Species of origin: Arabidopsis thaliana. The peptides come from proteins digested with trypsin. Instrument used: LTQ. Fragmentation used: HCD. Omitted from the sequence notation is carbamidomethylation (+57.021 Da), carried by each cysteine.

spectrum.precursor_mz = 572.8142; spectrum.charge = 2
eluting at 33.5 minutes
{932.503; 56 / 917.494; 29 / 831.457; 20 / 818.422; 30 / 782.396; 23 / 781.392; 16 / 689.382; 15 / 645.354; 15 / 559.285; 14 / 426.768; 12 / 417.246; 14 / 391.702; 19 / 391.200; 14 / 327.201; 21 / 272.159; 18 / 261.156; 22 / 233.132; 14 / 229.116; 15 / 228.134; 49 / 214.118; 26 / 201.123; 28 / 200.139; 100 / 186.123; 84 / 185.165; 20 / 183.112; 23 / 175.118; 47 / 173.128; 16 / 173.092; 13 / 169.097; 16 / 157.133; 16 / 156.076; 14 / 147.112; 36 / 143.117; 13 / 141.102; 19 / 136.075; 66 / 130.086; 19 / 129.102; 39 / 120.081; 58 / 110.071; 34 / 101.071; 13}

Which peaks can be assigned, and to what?
200.139	a2
228.134	b2
129.102	y1-H2O
147.112	y1
818.422	y7
917.494	y8
261.156	y2
327.201	b3
130.086	y1-NH3
689.382	y6

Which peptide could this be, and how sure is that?
- NLVESLDINK (confidence 99%)

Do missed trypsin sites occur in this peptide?
No.

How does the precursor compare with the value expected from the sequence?
Since the calculated m/z is 572.8141, the error works out to +0.3 ppm.

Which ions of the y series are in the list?
y1, y2, y6, y7 and y8.

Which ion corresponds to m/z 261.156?
m/z 261.156 is identified as y2, representing the last 2 residues (NK), charge 1+.